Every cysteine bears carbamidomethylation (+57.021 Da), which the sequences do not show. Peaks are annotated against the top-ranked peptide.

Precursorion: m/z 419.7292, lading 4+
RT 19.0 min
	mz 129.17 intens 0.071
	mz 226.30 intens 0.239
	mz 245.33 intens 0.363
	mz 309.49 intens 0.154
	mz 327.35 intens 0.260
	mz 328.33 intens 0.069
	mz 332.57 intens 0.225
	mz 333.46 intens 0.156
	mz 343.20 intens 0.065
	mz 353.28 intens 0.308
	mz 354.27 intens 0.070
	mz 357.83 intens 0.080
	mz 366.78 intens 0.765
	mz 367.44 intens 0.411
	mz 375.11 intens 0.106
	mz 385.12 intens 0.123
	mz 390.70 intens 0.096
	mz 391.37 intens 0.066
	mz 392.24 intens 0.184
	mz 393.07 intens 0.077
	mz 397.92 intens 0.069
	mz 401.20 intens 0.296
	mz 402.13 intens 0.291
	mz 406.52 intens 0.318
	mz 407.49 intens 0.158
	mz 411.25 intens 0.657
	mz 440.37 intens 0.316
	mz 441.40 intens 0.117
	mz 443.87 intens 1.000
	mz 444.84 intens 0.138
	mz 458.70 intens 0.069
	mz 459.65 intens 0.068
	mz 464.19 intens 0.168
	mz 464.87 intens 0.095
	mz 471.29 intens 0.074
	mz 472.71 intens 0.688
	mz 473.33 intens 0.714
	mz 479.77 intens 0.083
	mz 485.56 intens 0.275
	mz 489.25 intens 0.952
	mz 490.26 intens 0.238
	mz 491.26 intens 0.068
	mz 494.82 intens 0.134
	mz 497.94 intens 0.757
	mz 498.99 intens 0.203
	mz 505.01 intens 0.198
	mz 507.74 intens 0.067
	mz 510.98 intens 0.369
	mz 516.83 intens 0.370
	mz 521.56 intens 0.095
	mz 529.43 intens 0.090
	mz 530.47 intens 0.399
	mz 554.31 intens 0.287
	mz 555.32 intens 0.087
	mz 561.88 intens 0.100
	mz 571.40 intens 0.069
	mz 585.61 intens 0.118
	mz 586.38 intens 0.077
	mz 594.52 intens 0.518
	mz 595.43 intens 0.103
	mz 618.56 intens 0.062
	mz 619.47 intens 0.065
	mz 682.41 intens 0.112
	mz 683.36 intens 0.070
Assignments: 327.35 [b3]; 366.78 [y7^2+]; 375.11 [y10^3+ or y4-17]; 392.24 [y4]; 440.37 [b4]; 441.40 [b4 isotope]; 471.29 [y5-18]; 472.71 [b8^2+]; 489.25 [y5]; 490.26 [y5 isotope]; 497.94 [y9^2+]; 510.98 [b14^3+]; 530.47 [b9^2+]; 554.31 [b5]; 555.32 [b5 isotope]; 561.88 [y10^2+]; 594.52 [b10^2+]; 682.41 [b6]
Sequences that fit:
1. RGIINKFDDKPGGMK	99%
Elemental formula: C73H122N22O21S | Precursor mass error: +0.1 ppm | Matched intensity: 42% | Cleavages seen: 9 of 14 | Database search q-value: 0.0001 | Source protein: Elongation factor G, chloroplastic (CHLRE_02g076250v5, A0A2K3E076) | Organism: Chlamydomonas reinhardtii | Precursor neutral mass: 1674.888 Da

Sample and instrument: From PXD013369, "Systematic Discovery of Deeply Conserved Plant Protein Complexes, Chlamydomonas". The sample is from Chlamydomonas reinhardtii. The proteins had been digested by trypsin. Fragmentation type: CID. MS2 resolution: low (0.5 m/z tolerance).